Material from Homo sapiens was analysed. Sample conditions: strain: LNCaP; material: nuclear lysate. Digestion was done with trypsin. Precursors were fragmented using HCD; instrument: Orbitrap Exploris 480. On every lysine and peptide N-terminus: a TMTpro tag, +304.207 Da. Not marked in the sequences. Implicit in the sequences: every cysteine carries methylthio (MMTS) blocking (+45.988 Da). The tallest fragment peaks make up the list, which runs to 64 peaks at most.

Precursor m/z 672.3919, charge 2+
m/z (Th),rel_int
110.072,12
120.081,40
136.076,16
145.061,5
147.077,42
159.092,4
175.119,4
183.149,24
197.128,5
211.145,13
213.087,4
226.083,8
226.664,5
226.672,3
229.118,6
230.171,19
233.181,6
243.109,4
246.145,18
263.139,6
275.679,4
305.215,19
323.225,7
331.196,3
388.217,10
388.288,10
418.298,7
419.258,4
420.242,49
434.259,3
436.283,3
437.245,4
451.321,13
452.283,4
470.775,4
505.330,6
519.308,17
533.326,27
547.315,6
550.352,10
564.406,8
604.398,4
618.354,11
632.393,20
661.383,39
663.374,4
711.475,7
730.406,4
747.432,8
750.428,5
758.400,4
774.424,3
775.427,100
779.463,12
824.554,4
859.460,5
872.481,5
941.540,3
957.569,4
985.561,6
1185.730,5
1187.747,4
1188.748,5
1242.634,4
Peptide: DLQNPIIVQ 99%
PTMs: only the fixed ones
Elemental formula: C54[13C]7H103N13[15N]2O18
Share of listed intensity explained: 51%
Bond coverage: 8 of 8
Residues whose order the peaks leave open: none
Ions assigned:
147.08: y1
183.15: internal PI-CO
211.15: internal PI
229.12: y2-NH3
243.11: internal QN
246.15: y2
305.22: intact tag
420.24: b1
505.33: a2
533.33: b2
661.38: b3
747.43: a4
758.40: b4-NH3
775.43: b4
872.48: b5
957.57: a6
985.56: b6